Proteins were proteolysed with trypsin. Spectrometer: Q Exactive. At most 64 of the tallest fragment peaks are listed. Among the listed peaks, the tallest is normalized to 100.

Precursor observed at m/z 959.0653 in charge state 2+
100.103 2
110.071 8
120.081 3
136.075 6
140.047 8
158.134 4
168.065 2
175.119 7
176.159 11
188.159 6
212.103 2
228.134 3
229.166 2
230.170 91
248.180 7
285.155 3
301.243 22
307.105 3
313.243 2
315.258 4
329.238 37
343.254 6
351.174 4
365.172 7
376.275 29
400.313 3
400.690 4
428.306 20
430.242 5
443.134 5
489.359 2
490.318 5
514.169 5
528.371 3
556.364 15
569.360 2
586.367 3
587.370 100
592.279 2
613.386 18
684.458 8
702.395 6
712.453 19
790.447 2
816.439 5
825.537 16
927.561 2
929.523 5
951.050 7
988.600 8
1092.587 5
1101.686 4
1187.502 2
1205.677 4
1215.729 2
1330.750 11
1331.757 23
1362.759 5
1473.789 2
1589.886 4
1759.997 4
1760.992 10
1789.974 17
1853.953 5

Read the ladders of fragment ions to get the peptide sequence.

Precursor record: m/z 959.0653 | charge 2+ | neutral mass 1916.116 Da.

The y ions, taken from the C-terminus, build up from water plus a proton (19.018):
y1 376.275: +357.257 = K(+229.16)
y2 490.318: +114.043 = N
y3 587.370: +97.052 = P
y4 702.395: +115.025 = D
y5 816.439: +114.044 = N
y6 929.523: +113.084 = L/I
y7 1092.587: +163.064 = Y
y8 1205.677: +113.090 = L/I
MH+ exceeds the last y ion by 711.45, corresponding to a gap (residues unknown)

b ions read from the N-terminal end; the starting point is a proton (1.007):
b1 329.238: +328.231 = V with the terminal +229.16
b2 428.306: +99.068 = V
b3 556.364: +128.058 = Q
b4 613.386: +57.022 = G
b5 712.453: +99.067 = V
b6 825.537: +113.084 = L/I
b7 988.600: +163.063 = Y
b8 1101.686: +113.086 = L/I
b9 1215.729: +114.043 = N
b10 1330.750: +115.021 = D
Mass difference, last b ion to MH+ minus H2O: 568.36 = a gap (residues unknown)

The peptide (+229.16)-VVQGVLYLNDPNK(+229.16) is the match, with a theoretical mass of 1916.114 Da. The masses do not tell L from I, so that choice is not read from the ladders.

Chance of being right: 99%
What each peak is:
| m/z | ion |
|---|---|
| 587.370 | y3+ |
| 230.170 | cleaved tag |
| 329.238 | b1+ |
| 376.275 | y1+ |
| 301.243 | a1+ |
| 428.306 | b2+ |
| 712.453 | b5+ |
| 613.386 | b4+ |
| 825.537 | b6+ |
| 556.364 | b3+ |
| 1330.750 | b10+ |
| 684.458 | a5+ |
| 988.600 | b7+ |
| 702.395 | y4+ |
| 136.075 | imm. Y |
| 816.439 | y5+ |
| 929.523 | y6+ |
| 1092.587 | y7+ |
| 490.318 | y2+ |
| 1101.686 | b8+ |
| 1205.677 | y8+ |
| 400.313 | a2+ |
| 285.155 | VQG internal |
| 528.371 | a3+ |
| 228.134 | VQ internal |
| 212.103 | PN internal |
| 1215.729 | b9+ |
| 569.360 | y3-H2O+ |